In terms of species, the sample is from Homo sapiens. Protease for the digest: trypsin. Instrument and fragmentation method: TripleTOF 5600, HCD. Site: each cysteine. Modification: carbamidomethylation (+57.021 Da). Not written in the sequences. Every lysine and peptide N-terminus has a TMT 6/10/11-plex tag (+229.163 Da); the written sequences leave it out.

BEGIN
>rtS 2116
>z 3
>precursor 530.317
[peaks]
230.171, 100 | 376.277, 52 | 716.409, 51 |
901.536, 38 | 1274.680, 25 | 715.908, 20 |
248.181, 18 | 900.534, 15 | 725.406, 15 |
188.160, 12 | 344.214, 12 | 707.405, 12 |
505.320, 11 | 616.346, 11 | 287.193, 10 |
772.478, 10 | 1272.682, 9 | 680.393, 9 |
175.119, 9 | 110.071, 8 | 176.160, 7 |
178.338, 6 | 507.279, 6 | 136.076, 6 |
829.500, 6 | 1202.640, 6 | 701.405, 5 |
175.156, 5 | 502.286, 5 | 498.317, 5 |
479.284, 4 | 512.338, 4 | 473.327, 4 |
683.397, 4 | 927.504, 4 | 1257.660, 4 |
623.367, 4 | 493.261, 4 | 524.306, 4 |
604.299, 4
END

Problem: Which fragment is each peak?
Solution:
- y1, 376.277
- y2, 505.320
- y4, 725.406
- y6 2+, 623.367
- b1, 344.214
- b2, 507.279
- a2, 479.284
- Y immonium, 136.076
- tag ion, 230.171

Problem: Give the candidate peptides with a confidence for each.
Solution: NYKGYEK
How sure: 99%
Competing matches: none close

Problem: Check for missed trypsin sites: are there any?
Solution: The peptide has 1, after K3.

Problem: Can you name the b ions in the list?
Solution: b1 and b2.

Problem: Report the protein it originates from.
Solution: LIM and SH3 domain protein 1 (LASP1, Q14847), residues 43 to 49 (not unique: other genes encoding it, 1).

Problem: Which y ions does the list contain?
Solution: y1, y2, y4 and y6.